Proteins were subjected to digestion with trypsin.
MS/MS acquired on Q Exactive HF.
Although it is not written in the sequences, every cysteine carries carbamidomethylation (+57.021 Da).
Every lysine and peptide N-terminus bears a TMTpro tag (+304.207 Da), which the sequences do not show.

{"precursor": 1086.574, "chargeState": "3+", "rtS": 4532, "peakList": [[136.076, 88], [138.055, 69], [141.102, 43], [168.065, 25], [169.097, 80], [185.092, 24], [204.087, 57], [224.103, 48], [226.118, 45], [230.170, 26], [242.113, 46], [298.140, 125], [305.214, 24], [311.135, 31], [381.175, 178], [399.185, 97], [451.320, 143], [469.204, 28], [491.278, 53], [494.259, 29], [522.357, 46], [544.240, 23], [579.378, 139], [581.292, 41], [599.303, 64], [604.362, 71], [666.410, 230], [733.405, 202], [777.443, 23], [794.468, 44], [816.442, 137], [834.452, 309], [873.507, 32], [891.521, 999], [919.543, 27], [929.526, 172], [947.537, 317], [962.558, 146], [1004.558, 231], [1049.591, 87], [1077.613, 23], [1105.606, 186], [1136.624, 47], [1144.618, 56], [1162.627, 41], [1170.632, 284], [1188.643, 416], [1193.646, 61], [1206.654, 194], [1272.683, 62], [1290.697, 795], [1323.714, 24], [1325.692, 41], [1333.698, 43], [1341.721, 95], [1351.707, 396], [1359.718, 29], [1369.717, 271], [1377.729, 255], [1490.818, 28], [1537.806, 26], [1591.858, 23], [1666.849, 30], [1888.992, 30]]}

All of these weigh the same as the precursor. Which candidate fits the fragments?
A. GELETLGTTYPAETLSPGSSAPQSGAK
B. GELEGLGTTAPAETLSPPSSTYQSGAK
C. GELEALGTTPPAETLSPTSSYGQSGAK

Pick A, GELETLGTTYPAETLSPGSSAPQSGAK. Matches (b and y ions) = 26 for A, 9 for B and 8 for C.

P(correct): 0.99
Peak identities: immonium Y 136.08, int PA-CO 141.10, int PA 169.10, int SP 185.09, int SPG-H2O 224.10, int PQ 226.12, int SPG 242.11, int PAE 298.14, cleaved tag 305.21, int PAET 399.19, y_1+ 451.32, b_2+ 491.28, y_2+ 522.36, y_3+ 579.38, int PAETLS 599.30, b_3+ 604.36, y_4+ 666.41, b_4+ 733.41, y_5-NH3+ 777.44, y_5+ 794.47, b_5-H2O+ 816.44, b_5+ 834.45, y_6-H2O+ 873.51, y_6+ 891.52, a_6+ 919.54, b_6-H2O+ 929.53, b_6+ 947.54, y_7+ 962.56, b_7+ 1004.56, y_8+ 1049.59, a_8+ 1077.61, b_8+ 1105.61, y_9+ 1136.62, b_9-H2O+ 1188.64, y_10+ 1193.65, b_9+ 1206.65, y_11-H2O+ 1272.68, y_11+ 1290.70, a_10+ 1341.72, b_10-H2O+ 1351.71, y_12-H2O+ 1359.72, b_10+ 1369.72, y_12+ 1377.73, y_13+ 1490.82, b_12+ 1537.81, y_14+ 1591.86, b_13+ 1666.85, y_17+ 1888.99